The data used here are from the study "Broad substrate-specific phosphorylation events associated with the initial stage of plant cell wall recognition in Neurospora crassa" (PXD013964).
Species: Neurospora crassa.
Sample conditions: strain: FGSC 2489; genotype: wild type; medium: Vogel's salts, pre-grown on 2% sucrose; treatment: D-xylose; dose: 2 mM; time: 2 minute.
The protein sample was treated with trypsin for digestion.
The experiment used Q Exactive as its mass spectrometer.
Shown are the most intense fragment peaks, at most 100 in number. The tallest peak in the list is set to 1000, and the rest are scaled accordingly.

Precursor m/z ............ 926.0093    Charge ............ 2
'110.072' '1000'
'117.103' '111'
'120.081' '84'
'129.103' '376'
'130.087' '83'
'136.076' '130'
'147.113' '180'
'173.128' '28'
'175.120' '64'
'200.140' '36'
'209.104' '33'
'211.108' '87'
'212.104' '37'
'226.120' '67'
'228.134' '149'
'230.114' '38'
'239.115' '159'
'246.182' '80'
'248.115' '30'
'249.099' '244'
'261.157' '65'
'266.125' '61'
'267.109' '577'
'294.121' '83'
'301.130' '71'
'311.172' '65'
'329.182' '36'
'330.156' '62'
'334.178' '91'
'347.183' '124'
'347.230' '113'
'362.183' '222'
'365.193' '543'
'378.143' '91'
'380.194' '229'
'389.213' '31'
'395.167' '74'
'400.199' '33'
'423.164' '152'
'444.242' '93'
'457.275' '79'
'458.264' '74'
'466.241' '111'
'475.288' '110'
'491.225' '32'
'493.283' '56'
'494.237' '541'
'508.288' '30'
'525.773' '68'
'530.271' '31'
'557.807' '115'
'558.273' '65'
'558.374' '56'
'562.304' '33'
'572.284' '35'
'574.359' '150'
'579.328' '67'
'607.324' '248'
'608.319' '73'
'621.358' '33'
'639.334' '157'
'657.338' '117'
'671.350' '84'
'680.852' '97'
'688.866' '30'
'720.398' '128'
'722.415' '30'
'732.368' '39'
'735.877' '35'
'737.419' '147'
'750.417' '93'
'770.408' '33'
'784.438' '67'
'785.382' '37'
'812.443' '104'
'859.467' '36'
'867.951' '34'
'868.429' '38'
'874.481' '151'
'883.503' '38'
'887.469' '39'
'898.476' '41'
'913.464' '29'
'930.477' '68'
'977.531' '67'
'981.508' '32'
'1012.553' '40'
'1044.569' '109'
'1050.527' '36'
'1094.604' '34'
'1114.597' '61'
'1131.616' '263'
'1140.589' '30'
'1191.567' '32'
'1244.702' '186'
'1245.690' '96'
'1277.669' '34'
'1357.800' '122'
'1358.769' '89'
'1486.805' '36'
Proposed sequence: VQHEILSGLHYVQTVK, 99%
PTMs: none
Calculated monoisotopic mass: 1850.0050 Da
Precursor mass error: -0.5 ppm
Share of listed intensity explained: 73%
Backbone bonds with an ion: 13 of 15
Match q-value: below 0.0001
Protein: Rho GDP-dissociation inhibitor (rdi-1, Q7RVX7)
Neutral mass: 1850.004 Da
Order taken from the database: V1-Q2, G8-L9
Peak identities: y1 at 147.113 | y2 at 246.182 | y3 at 347.230 | y4 at 475.288 | y5 at 574.359 | y6 at 737.419 | y7 at 874.481 | y9 at 1044.569 | y10 at 1131.616 | y11 at 1244.702 | y12 at 1357.800 | y13 at 1486.805 | y14^2+ at 812.443 | b2 at 228.134 | b3 at 365.193 | b4 at 494.237 | b5 at 607.324 | b6 at 720.398 | b9 at 977.531 | b10 at 1114.597 | b10^2+ at 557.807 | b11 at 1277.669 | b11^2+ at 639.334 | b12^2+ at 688.866 | y1-18 at 129.103 | y1-17 at 130.087 | y4-18 at 457.275 | y4-17 at 458.264 | y15-17^2+ at 867.951 | b2-17 at 211.108 | b3-18 at 347.183 | a2 at 200.140 | a4 at 466.241 | a5 at 579.328 | int QT-18 at 212.104 | int QT at 230.114 | int HE-28 at 239.115 | int HE-18 at 249.099 | int QH at 266.125 | int HE at 267.109 | int HY at 301.130 | int VQT-18 at 311.172 | int VQT at 329.182 | int HEI-18 at 362.183 | int HEI at 380.194 | int QHE at 395.167 | int HYV at 400.199 | Imm-H at 110.072 | Imm-Y at 136.076